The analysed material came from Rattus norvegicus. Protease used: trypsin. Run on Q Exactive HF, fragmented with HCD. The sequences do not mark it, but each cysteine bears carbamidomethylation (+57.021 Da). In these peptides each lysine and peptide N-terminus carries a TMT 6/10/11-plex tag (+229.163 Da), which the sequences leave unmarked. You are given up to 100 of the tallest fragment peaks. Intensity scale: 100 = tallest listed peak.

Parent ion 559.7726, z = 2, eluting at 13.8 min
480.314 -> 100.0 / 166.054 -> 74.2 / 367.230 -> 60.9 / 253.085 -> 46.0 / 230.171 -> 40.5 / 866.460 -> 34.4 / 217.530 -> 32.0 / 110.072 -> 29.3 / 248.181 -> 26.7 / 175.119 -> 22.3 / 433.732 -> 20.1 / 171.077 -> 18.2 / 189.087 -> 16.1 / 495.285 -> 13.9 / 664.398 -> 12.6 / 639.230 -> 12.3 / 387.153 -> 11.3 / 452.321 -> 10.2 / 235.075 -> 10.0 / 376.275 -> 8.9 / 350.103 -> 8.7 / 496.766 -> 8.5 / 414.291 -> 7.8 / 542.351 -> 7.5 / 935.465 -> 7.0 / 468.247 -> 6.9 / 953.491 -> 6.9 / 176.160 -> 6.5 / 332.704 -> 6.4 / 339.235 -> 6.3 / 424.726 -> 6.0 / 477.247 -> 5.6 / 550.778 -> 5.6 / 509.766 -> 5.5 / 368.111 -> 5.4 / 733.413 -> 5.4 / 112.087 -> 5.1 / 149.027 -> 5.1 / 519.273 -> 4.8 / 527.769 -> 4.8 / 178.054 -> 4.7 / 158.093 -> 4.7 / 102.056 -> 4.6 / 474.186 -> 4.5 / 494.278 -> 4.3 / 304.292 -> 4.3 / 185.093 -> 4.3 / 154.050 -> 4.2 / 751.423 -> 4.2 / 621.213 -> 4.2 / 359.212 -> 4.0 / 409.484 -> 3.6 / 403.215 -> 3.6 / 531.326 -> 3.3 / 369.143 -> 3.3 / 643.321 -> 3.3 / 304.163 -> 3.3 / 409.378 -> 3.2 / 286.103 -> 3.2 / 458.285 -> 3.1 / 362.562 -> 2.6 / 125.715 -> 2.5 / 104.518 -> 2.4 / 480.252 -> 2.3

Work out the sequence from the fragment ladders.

The uncharged mass of the precursor at m/z 559.7726 (2+) is 1117.531 Da.

The y-ion series, read from the C-terminus, with a start of 19.018 (water plus a proton):
y1 166.054: +147.036 = M(+15.99)
y2 253.085: +87.031 = S
y3 368.111: +115.026 = D
y(n) 639.230: +271.119 = a gap that may be D + R (this step gives no order)
Beyond the last y ion, up to the whole peptide (MH+): 479.31 = a gap that may be H + L/I, after taking off the terminal +229.16 (this step gives no order)

We read the b series from the N-terminus, starting from a proton (1.007):
b1 367.230: +366.223 = H with the terminal +229.16
b2 480.314: +113.084 = L/I
b4 664.398: +184.084 = a gap that may be P + S (this step gives no order)
b6 866.460: +202.062 = a gap that may be A + M, or D + S (this step gives no order)
b7 953.491: +87.031 = S
What is left from the last b ion to MH+ less water: 147.04 = M(+15.99)

Between the cleavages of b 664.398 and y 368.111, by the precursor mass: 87.04 = S

Putting the steps together: HL<184.084>SDSM(ox). This is not a full sequence. Leu and Ile weigh the same, so both are written L.

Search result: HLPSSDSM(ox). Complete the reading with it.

PS weighs 184.085, for the gap of 184.084.
Whole peptide: calculated 1117.528 Da, measured 1117.531.

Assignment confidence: very strong, 99%
Fragment assignments: 480.314 (b2); 166.054 (y1); 367.230 (b1); 253.085 (y2); 230.171 (intact tag); 866.460 (b6); 110.072 (imm H); 433.732 (b6(2+)); 189.087 (y2-CH4SO); 664.398 (b4); 639.230 (y6); 387.153 (int. PSSD); 452.321 (a2); 235.075 (y2-H2O); 350.103 (y3-H2O); 468.247 (b7-H2O(2+)); 953.491 (b7); 332.704 (b4(2+)); 339.235 (a1); 424.726 (b6-H2O(2+)); 477.247 (b7(2+)); 368.111 (y3); 527.769 (precursor-CH4SO(2+)); 102.056 (y1-CH4SO); 474.186 (int. PSSDS); 185.093 (int. PS)